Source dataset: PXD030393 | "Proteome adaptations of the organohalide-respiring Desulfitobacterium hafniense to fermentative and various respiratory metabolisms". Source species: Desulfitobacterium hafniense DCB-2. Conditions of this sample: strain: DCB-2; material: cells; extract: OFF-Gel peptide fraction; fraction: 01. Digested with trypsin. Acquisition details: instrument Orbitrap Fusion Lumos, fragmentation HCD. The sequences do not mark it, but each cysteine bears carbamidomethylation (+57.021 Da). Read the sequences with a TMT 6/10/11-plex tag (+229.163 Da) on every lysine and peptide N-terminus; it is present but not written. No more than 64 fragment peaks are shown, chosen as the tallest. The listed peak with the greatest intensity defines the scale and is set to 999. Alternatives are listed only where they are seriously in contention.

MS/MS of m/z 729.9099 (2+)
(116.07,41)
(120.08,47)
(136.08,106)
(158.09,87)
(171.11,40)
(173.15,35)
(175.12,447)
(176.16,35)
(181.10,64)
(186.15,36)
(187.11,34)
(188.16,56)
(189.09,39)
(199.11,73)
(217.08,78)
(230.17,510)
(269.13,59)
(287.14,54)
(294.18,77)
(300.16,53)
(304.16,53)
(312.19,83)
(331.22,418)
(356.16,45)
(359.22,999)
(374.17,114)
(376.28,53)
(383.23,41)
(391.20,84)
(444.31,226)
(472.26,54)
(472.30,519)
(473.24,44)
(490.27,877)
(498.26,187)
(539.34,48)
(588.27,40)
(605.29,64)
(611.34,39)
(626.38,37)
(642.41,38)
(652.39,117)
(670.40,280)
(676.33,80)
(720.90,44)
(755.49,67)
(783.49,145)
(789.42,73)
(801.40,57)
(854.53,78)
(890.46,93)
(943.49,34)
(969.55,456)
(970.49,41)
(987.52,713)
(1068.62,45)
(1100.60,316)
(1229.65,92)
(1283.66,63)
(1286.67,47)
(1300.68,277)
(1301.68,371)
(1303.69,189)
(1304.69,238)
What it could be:
- ELPTLADVSER, probability 0.99
Modifications: only the fixed ones
Elemental formula: C60[13C]4H108N15[15N]O22
Monoisotopic mass: 1457.7929 Da
Matched intensity: 80%
Backbone bonds with an ion: 10 of 10
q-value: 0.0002
From protein: ATP-dependent RNA helicase CshA (Dhaf_3118, B8G080)
Residues: 373-383
Protein's organism: Desulfitobacterium hafniense
Measured neutral mass: 1457.805 Da
Residues the ladder does not order: none
Matched peaks:
(116.07,41) [?]
(120.08,47) [?]
(136.08,106) [?]
(158.09,87) [y1-NH3]
(171.11,40) [internal-PT-CO]
(173.15,35) [?]
(175.12,447) [y1]
(176.16,35) [?]
(181.10,64) [internal-PT-H2O]
(186.15,36) [?]
(187.11,34) [internal-VS]
(188.16,56) [?]
(189.09,39) [internal-SE-CO]
(199.11,73) [internal-PT]
(217.08,78) [internal-SE]
(230.17,510) [intact tag]
(269.13,59) [?]
(287.14,54) [y2-NH3]
(294.18,77) [internal-LPT-H2O]
(300.16,53) [internal-LAD]
(304.16,53) [y2]
(312.19,83) [internal-LPT]
(331.22,418) [a1]
(356.16,45) [?]
(359.22,999) [b1]
(374.17,114) [y3-NH3]
(376.28,53) [?]
(383.23,41) [internal-PTLA]
(391.20,84) [y3]
(444.31,226) [a2]
(472.26,54) [y4-H2O]
(472.30,519) [b2]
(473.24,44) [y4-NH3]
(490.27,877) [y4]
(498.26,187) [internal-PTLAD]
(539.34,48) [?]
(588.27,40) [y5-NH3]
(605.29,64) [y5]
(611.34,39) [?]
(626.38,37) [?]
(642.41,38) [a4]
(652.39,117) [b4-H2O]
(670.40,280) [b4]
(676.33,80) [y6]
(720.90,44) [prec-H2O^2]
(755.49,67) [a5]
(783.49,145) [b5]
(789.42,73) [y7]
(801.40,57) [?]
(854.53,78) [b6]
(890.46,93) [y8]
(943.49,34) [?]
(969.55,456) [b7]
(970.49,41) [y9-NH3]
(987.52,713) [y9]
(1068.62,45) [b8]
(1100.60,316) [y10]
(1229.65,92) [?]
(1283.66,63) [?]
(1286.67,47) [?]
(1300.68,277) [?]
(1301.68,371) [?]
(1303.69,189) [?]
(1304.69,238) [?]